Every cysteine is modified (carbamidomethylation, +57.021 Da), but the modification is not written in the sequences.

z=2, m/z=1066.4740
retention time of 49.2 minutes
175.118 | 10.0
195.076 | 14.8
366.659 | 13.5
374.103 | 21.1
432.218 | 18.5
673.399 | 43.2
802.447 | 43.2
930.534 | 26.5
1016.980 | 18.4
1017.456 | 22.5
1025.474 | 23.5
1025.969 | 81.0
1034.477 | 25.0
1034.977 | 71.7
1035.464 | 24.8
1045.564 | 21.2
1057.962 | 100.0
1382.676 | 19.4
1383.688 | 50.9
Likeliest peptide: QM[Oxidation]EETDSSYDKEKLQER
Confidence in the match: good
Modified residues: oxidation on M2
Matched intensity: 47%
Bond coverage: 7 of 16
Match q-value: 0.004
Order taken from the database: Q1-D6, S7-Y9, K13-L14, Q15-E16
Ion assignments: [(1057.962, "parent-NH3++"), (802.447, "y6"), (673.399, "y5"), (930.534, "y7"), (1034.477, "parent-CH4SO++"), (1045.564, "y8"), (1382.676, "y11"), (432.218, "y3"), (175.118, "y1")]

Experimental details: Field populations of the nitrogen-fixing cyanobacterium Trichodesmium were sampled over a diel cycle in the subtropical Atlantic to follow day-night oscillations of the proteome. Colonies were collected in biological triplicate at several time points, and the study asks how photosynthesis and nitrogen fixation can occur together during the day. The sample: organism: Trichodesmium; material: colonies of mixed morphology; setting: open ocean surface, subtropical Atlantic; extract: SDS protein extract, tryptic digest. The protein sample was treated with trypsin for digestion. Instrument: Q Exactive HF.